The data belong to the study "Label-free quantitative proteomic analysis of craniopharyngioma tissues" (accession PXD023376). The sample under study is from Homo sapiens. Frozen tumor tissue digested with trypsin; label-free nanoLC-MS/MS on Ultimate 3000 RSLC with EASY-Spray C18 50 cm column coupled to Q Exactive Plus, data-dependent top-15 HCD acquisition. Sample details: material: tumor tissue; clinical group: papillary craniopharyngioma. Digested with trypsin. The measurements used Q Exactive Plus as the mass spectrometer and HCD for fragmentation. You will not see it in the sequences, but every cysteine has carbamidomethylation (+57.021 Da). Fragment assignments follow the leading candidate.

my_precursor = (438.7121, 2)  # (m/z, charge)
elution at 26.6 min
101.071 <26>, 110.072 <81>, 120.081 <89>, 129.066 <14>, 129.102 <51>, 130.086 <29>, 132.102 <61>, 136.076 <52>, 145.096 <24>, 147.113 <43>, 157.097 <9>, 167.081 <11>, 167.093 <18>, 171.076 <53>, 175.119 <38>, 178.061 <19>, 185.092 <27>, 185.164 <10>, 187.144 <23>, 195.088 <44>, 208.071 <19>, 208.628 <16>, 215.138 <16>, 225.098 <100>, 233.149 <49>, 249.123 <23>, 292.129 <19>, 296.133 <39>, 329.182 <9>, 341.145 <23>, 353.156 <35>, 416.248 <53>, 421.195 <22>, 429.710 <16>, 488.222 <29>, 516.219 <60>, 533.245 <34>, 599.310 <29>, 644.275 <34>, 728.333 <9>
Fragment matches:
132.102	y1 +I
233.149	y2 +T
225.098	b2 +SH
296.133	b3 +A
353.156	b4 +G
516.219	b5 +Y
644.275	b6 +Q
215.138	y2-H2O
488.222	a5
429.710	p-H2O²⁺
129.066	internal AG
292.129	internal YQ
101.071	Q immonium
110.072	H immonium
136.076	Y immonium
Putative peptide: SHAGYQTI
Match confidence: 99%
Modifications: none
Chemical formula: C38H57N11O13
Theoretical neutral mass: 875.4137 Da
Error: -4.7 ppm
Intensity explained: 46%
Cleavages seen: 6 of 7
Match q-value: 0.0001
Species: Homo sapiens
Neutral mass: 875.410 Da